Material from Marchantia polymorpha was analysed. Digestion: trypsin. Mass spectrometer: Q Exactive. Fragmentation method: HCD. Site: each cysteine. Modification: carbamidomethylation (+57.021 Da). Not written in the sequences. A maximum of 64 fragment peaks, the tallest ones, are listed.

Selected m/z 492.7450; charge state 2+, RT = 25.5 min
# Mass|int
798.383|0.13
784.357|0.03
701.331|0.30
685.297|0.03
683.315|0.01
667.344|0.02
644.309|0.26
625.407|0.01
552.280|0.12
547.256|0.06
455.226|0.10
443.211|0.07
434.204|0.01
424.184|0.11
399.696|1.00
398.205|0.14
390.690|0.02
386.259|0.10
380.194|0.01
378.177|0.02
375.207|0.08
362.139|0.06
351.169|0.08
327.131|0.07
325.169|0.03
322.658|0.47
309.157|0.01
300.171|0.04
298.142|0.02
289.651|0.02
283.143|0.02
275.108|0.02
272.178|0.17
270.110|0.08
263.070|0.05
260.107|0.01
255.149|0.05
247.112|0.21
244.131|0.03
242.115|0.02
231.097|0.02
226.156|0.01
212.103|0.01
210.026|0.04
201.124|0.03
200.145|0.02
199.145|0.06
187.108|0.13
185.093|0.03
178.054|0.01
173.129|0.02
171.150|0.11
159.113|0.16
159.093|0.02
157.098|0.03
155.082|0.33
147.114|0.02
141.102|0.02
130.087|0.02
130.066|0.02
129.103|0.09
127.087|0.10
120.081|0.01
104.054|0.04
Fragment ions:
  399.696 y8(2+)
  322.658 y6(2+)
  155.082 internal PG
  701.331 y7
  644.309 y6
  247.112 y2
  159.113 a2
  398.205 internal PGDK
  798.383 y8
  187.108 b2
  552.280 internal PGPGDK
  424.184 internal PGPGD
  127.087 internal PG-CO
  351.169 y7(2+)
  375.207 y3
  270.110 internal PGD
  327.131 internal GPGD
  443.211 y9(2+)
  547.256 y5
  104.054 M immonium
  157.098 internal SP-CO
  185.093 internal SP
  244.131 internal DK
  390.690 y8-H2O(2+)
  242.115 internal SPG
  212.103 internal GPG
  309.157 internal PGPG
  683.315 y7-H2O
  434.204 y9-H2O(2+)
  226.156 internal KP
Proposed peptides: {"VSPGPGDKPM": 0.99}
Modifications: none | Calculated monoisotopic mass: 983.4746 Da | Precursor mass error: +0.8 ppm | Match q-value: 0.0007 | Protein's organism: Marchantia polymorpha | Measured neutral mass: 983.475 Da | Order not shown by the fragments: G6-D7, P9-M10